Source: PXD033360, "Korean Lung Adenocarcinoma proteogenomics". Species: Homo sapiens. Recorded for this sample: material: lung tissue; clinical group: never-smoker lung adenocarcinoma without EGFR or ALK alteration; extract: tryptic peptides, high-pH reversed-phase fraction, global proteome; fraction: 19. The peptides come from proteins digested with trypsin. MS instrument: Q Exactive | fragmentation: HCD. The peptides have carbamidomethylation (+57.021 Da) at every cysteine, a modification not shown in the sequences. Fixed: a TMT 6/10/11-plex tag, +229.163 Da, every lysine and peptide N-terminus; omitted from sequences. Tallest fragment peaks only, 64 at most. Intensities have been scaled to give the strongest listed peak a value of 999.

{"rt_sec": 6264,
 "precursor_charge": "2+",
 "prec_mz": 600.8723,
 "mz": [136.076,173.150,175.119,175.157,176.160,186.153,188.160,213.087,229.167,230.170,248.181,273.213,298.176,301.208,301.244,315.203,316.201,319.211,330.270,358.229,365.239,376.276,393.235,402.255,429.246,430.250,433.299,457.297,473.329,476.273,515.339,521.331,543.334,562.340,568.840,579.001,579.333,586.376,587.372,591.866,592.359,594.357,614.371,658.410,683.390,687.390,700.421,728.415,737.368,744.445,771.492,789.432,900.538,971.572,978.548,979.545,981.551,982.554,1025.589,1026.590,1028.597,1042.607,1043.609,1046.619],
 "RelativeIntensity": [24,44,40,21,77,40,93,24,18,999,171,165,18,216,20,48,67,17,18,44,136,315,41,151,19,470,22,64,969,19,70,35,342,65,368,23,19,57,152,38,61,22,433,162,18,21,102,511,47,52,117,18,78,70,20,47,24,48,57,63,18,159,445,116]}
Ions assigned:
- cleaved tag, 230.170
- a1, 273.213
- b1, 301.208
- y1, 376.276
- a2, 402.255
- b2, 430.250
- y2, 473.329
- a3, 515.339
- b3, 543.334
- a4, 586.376
- y3, 587.372
- parent-H2O++, 591.866
- parent-NH3++, 592.359
- b4, 614.371
- y4, 658.410
- a5, 700.421
- b5, 728.415
- y5, 771.492
- y6, 900.538
Proposed sequence: AELANPK
Confidence in the match: very high, 99%
Competing matches: n/a
PTMs: only the fixed ones | Formula: C48[13C]8H95N11[15N]2O15 | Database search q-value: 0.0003 | Protein: Dehydrogenase/reductase SDR family member 9 (DHRS9, Q9BPW9) | Residues: 311-317 | Protein's organism: Homo sapiens | Observed mass: 1199.730 Da | Stretches of unproven order: none